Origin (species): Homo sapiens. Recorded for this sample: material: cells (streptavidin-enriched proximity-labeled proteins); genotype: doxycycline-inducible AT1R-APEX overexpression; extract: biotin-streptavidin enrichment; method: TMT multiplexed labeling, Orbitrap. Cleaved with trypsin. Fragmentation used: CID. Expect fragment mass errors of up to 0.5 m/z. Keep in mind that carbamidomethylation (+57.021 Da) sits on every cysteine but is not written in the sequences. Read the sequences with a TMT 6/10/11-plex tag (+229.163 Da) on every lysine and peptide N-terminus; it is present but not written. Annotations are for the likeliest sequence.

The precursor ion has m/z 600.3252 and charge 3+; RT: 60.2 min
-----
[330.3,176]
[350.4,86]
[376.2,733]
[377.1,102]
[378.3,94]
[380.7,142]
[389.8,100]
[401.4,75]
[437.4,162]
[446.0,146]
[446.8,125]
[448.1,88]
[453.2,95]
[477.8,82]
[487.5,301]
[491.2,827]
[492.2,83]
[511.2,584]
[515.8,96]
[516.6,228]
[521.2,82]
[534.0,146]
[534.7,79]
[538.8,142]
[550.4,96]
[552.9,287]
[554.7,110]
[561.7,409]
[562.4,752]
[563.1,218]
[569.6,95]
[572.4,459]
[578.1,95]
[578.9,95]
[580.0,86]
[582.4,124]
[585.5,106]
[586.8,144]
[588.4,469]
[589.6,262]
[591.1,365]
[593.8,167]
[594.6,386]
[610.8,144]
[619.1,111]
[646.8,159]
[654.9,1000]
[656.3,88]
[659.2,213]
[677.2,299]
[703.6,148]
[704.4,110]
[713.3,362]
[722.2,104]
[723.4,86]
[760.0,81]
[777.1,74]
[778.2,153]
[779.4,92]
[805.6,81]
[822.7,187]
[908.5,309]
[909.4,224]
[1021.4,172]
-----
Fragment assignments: 376.2 y1 +K | 491.2 y2 +D | 562.4 y3 +A | 778.2 y5 +TD | 389.8 y5^2+ | 722.2 b4 | 908.5 b5 +W | 1021.4 b6 +L | 511.2 b6^2+ | 561.7 b7^2+ +T | 654.9 b9^2+ +DA | 677.2 y4 or y9^2+ | 594.6 p-H2O^3+ | 377.1 y1 isotope | 492.2 y2 isotope | 779.4 y5 isotope | 909.4 b5 isotope
Candidate peptides: {"ESLYWLTDADK": "secure"}
PTMs: only the fixed ones
Chemical formula: C77[13C]8H129N15[15N]2O25
Matched intensity: 46%
Bonds covered: 7 of 10
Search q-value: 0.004
Species: Homo sapiens
Neutral mass: 1797.954 Da
Order taken from the database: E1-Y4